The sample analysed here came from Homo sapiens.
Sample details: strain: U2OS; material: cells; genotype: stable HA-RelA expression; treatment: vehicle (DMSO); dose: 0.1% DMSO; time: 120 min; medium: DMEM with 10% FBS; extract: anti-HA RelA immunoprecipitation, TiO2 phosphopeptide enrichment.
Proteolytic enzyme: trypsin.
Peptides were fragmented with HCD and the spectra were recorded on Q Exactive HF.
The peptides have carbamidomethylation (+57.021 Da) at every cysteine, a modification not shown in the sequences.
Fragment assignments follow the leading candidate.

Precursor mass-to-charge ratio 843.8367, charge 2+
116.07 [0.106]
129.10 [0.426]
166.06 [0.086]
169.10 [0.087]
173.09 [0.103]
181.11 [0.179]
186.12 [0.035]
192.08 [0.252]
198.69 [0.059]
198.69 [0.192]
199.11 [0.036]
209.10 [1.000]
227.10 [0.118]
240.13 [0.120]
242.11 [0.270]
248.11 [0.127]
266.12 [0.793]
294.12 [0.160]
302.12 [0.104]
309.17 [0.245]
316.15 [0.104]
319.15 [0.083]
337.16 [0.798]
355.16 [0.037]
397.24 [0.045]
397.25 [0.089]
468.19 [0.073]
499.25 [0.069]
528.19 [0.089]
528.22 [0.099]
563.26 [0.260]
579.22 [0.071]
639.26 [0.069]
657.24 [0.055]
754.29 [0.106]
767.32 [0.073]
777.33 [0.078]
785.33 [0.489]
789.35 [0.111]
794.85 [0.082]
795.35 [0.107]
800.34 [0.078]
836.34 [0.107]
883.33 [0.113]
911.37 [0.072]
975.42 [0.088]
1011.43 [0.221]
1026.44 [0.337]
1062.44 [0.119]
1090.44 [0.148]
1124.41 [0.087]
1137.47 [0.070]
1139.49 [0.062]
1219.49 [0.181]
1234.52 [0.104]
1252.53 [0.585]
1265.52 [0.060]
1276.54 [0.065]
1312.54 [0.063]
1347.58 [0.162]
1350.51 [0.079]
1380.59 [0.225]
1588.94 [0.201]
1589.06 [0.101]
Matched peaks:
ion	m/z
y1	116.07
int. AP	169.10
y2	173.09
a2	181.11
int. PE-CO	199.11
b2	209.10
int. PE	227.10
y3-H3PO4	242.11
b3-H2O	248.11
b3	266.12
a4	309.17
b4-H2O	319.15
b4	337.16
int. GAPE	355.16
y4	468.19
y5-H3PO4	499.25
int. PEGED	528.19
b6	563.26
y5-H2O	579.22
int. PEPEGE	639.26
int. PEGEDE	657.24
b8	789.35
p-H3PO4++	794.85
p-H3PO4++ iso1	795.35
y8-H3PO4	800.34
b10	975.42
y10-H3PO4	1026.44
b11	1090.44
y10	1124.41
b12	1219.49
y12-H3PO4	1252.53
b13	1347.58
y12	1350.51
y14-H3PO4	1380.59
Likeliest peptide: AHGAPEPEGEDEKS(+79.97)GP
Estimated probability: 99%
Modifications: phosphorylation on S14
Chemical formula: C66H100N19O31P
Peptide ends: one end was not made by the enzyme